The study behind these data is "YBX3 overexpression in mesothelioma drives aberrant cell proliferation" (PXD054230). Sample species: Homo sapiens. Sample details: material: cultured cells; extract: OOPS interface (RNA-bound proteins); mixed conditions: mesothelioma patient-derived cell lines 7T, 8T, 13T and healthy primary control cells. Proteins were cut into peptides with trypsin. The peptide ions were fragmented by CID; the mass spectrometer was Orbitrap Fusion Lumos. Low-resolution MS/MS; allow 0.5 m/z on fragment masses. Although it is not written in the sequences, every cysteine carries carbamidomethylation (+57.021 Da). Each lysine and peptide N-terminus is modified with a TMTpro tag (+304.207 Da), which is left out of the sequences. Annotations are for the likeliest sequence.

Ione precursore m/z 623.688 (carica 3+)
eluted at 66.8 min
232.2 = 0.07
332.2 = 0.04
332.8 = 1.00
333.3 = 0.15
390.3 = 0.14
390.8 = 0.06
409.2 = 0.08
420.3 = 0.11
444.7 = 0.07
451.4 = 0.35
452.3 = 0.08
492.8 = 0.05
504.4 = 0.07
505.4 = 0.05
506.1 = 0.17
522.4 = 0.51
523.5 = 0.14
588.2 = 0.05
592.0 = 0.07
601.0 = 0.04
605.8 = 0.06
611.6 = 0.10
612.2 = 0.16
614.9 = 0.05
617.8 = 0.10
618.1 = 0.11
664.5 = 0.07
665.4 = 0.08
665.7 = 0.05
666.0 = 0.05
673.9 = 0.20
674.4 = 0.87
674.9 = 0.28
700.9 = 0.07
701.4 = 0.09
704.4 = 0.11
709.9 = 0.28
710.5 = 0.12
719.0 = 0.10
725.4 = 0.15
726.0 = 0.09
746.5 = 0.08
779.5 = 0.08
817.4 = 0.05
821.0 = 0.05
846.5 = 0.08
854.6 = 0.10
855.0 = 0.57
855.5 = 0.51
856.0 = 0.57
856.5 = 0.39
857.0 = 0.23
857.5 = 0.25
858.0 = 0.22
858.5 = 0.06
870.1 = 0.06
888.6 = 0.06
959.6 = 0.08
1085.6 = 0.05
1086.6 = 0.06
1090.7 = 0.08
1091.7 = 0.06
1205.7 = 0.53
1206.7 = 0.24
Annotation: {"451.4": "y1 +K", "664.5": "y3 +GR", "332.8": "y3^2", "779.5": "y4 +N[Deamidated]", "390.3": "y4^2", "725.4": "y12^2", "420.3": "b1 +D", "704.4": "b5", "817.4": "b6 +L", "409.2": "b6^2", "888.6": "b7 +A", "444.7": "b7^2", "959.6": "b8 +A", "1090.7": "b9 +M", "1205.7": "b10 +N[Deamidated]", "709.9": "b12^2 +GR", "617.8": "prec-H2O^3", "452.3": "y1+i", "1091.7": "b9+i", "1206.7": "b10+i"}
Top hit: DAAAALAAMN[Deamidated]GRK
Confidence in the match: confident
Runners-up: n/a
Mods: deamidation on N10; Matched intensity: 34%; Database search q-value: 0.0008; Species: Homo sapiens